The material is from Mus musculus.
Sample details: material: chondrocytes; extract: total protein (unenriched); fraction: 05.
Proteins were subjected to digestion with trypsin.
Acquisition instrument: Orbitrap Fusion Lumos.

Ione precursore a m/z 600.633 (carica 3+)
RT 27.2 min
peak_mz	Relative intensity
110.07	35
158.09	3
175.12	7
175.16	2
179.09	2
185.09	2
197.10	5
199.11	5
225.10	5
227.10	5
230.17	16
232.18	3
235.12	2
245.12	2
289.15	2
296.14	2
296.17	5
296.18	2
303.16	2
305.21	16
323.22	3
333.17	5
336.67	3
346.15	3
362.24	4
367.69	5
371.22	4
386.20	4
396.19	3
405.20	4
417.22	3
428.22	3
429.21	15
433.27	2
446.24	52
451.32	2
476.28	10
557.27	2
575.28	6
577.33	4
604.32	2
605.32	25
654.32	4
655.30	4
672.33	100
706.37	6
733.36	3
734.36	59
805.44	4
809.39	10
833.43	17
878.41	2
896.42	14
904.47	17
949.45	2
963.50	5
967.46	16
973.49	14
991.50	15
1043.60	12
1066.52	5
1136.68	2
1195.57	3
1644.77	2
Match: [TMTpro]-GNEEVASHPEPSSR
Probability correct: 0.99
Elemental formula: C68[13C]7H119N21[15N]2O28
Calculated mass: 1798.8770 Da
Bonds covered: 11 of 13
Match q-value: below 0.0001
Organism: Mus musculus
Observed mass: 1798.877 Da
Labelled peaks:
110.07: immonium H
158.09: y1-NH3+
175.12: y1+
185.09: int. PS
197.10: int. SH-CO
199.11: int. PE-CO
225.10: int. SH
227.10: int. PE
235.12: int. HP
245.12: y2-NH3+
296.14: int. ASH
305.21: whole tag
336.67: y6++
362.24: b1+
396.19: y7-H2O++
405.20: y7++
428.22: y4-H2O+
429.21: y4-NH3+
446.24: y4+
476.28: b2+
557.27: y5-H2O+
575.28: y5+
577.33: a3+
605.32: b3+
654.32: y6-H2O+
655.30: y6-NH3+
672.33: y6+
706.37: a4+
734.36: b4+
805.44: a5+
809.39: y7+
833.43: b5+
878.41: y8-H2O+
896.42: y8+
904.47: b6+
949.45: y9-H2O+
963.50: a7+
967.46: y9+
973.49: b7-H2O+
991.50: b7+
1066.52: y10+
1195.57: y11+